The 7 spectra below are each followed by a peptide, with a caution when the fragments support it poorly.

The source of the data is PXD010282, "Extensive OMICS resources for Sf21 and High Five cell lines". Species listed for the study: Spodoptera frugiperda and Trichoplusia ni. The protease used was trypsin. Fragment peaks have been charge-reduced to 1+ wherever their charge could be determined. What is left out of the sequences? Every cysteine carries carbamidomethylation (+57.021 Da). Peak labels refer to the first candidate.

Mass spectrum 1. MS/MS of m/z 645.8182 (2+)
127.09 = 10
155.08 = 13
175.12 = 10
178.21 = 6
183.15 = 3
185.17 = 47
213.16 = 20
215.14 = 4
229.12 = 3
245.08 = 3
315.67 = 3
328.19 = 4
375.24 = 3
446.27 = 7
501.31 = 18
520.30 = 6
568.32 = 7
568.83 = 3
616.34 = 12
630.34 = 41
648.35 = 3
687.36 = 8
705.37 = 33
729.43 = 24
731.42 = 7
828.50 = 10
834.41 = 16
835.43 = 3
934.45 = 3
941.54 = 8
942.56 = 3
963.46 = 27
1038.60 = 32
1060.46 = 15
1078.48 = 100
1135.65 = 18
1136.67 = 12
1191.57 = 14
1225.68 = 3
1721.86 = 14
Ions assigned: -
Match: unknown

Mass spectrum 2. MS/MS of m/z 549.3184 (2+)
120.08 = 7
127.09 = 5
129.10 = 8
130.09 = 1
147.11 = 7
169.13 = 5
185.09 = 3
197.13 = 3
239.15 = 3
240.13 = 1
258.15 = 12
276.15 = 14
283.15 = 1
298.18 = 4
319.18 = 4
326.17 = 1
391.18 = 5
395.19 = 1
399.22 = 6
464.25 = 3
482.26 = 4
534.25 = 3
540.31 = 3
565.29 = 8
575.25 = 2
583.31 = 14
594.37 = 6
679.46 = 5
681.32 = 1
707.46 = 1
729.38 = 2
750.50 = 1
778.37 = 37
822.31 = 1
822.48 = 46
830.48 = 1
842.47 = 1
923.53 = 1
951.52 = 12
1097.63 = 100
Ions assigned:
| m/z | ion |
|---|---|
| 147.11 | y1 |
| 276.15 | y2 |
| 391.18 | y3 |
| 729.38 | y6 |
| 842.47 | y7 |
| 594.37 | b5 |
| 707.46 | b6 |
| 822.48 | b7 |
| 951.52 | b8 |
| 129.10 | y1-H2O |
| 130.09 | y1-NH3 |
| 258.15 | y2-H2O |
| 239.15 | b2-NH3 |
| 679.46 | a6 |
| 923.53 | a8 |
| 540.31 | precursor-H2O(2+) |
| 1097.63 | precursor |
Match: VRLPQIDEK, probability 0.98

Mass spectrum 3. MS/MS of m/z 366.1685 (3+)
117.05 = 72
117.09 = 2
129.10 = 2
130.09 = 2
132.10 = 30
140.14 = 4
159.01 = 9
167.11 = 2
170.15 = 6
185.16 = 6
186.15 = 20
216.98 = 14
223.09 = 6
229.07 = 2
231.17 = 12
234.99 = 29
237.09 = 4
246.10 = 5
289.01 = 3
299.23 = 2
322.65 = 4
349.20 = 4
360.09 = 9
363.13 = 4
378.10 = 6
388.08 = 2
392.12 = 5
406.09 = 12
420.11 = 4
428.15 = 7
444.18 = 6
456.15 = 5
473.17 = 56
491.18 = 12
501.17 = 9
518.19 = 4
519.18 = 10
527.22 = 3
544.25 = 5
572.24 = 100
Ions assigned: -
Match: no reliable match

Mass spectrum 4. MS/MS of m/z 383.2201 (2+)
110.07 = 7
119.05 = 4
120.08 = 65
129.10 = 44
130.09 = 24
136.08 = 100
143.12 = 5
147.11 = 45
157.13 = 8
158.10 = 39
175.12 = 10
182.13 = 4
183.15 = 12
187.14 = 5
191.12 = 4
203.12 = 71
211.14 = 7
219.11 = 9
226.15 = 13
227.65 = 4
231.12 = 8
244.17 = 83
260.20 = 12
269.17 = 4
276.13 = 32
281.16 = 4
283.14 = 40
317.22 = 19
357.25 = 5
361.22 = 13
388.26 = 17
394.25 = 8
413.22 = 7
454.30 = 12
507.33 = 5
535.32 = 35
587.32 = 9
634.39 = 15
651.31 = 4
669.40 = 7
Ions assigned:
| m/z | ion |
|---|---|
| 147.11 | y1 |
| 260.20 | y2 |
| 317.22 | y3 |
| 388.26 | y4 |
| 535.32 | y5 |
| 634.39 | y6 |
| 231.12 | b2 |
| 129.10 | y1-H2O |
| 130.09 | y1-NH3 |
| 203.12 | a2 |
| 276.13 | internal FAG |
| 120.08 | immonium F |
Match: MVFAGLK, probability 0.95

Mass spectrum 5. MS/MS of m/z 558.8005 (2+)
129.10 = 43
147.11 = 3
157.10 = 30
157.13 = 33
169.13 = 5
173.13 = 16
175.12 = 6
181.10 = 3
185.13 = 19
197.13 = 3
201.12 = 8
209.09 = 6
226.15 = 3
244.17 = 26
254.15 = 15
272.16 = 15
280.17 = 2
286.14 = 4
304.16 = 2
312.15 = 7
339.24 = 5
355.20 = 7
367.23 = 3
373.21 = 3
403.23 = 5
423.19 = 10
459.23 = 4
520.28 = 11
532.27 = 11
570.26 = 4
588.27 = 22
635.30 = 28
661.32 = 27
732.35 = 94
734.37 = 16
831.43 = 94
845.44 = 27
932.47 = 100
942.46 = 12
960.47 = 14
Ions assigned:
| m/z | ion |
|---|---|
| 175.12 | y1 |
| 304.16 | y2 |
| 403.23 | y3 |
| 532.27 | y4 |
| 661.32 | y5 |
| 732.35 | y6 |
| 845.44 | y7 |
| 932.47 | y8 |
| 185.13 | b2 |
| 272.16 | b3 |
| 254.15 | b3-H2O |
| 367.23 | b4-H2O |
| 157.13 | a2 |
| 244.17 | a3 |
| 173.13 | internal LS-CO |
| 201.12 | internal LS |
Match: ALSIAEEVER, probability 0.99

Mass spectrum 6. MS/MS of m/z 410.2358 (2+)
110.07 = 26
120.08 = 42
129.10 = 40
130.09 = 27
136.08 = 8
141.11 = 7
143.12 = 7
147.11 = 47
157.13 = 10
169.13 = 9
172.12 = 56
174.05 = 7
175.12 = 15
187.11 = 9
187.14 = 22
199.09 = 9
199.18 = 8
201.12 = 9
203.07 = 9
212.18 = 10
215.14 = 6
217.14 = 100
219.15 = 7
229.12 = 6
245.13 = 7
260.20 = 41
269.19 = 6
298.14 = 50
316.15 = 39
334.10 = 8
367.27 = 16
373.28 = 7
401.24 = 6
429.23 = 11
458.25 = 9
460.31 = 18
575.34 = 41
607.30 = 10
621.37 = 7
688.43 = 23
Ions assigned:
| m/z | ion |
|---|---|
| 147.11 | y1 |
| 260.20 | y2 |
| 373.28 | y3 |
| 460.31 | y4 |
| 575.34 | y5 |
| 688.43 | y6 |
| 245.13 | b2 |
| 129.10 | y1-H2O |
| 130.09 | y1-NH3 |
| 217.14 | a2 |
| 298.14 | internal IDS-H2O |
| 316.15 | internal IDS |
| 429.23 | internal IDSL |
Match: MIDSLLK, probability 0.90

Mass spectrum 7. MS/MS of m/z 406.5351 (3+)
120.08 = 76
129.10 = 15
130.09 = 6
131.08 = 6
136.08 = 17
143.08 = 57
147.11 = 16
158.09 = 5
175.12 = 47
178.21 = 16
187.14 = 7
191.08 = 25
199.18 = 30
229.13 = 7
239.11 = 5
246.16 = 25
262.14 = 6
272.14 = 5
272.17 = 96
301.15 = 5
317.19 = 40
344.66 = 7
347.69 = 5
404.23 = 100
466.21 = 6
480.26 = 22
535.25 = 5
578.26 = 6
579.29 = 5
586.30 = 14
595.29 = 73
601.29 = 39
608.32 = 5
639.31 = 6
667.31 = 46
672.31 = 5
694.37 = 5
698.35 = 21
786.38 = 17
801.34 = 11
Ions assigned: -
Match: not identified